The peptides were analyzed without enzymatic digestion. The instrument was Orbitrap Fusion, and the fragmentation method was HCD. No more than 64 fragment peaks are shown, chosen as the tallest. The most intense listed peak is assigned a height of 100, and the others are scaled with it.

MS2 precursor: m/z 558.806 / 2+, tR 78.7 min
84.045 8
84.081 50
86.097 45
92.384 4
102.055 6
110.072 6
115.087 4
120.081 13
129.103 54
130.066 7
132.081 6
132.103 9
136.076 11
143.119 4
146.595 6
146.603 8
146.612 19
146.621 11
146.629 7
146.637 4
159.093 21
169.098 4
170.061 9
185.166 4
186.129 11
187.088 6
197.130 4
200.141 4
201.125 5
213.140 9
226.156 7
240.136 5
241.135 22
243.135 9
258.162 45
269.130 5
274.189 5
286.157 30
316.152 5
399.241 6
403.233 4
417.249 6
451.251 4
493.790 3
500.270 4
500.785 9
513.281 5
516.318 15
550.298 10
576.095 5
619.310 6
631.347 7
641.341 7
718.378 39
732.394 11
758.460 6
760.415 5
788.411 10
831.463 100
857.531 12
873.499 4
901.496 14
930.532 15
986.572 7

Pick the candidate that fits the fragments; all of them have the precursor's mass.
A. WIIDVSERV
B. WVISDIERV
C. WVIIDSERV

Best fit: B
Per candidate, the matched b and y ions number 4 for A, 10 for B and 8 for C.

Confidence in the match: 99%
Identified fragments: E-18 immonium = 84.045 | L/I immonium = 86.097 | E immonium = 102.055 | W immonium = 159.093 | IS internal = 201.125 | IE internal = 243.135 | a2 = 258.162 | y2 = 274.189 | b2 = 286.157 | ISD internal = 316.152 | b3 = 399.241 | y3 = 403.233 | b8(2+) = 500.270 | y4 = 516.318 | prec-17(2+) = 550.298 | y5 = 631.347 | y6 = 718.378 | y7 = 831.463 | y8 = 930.532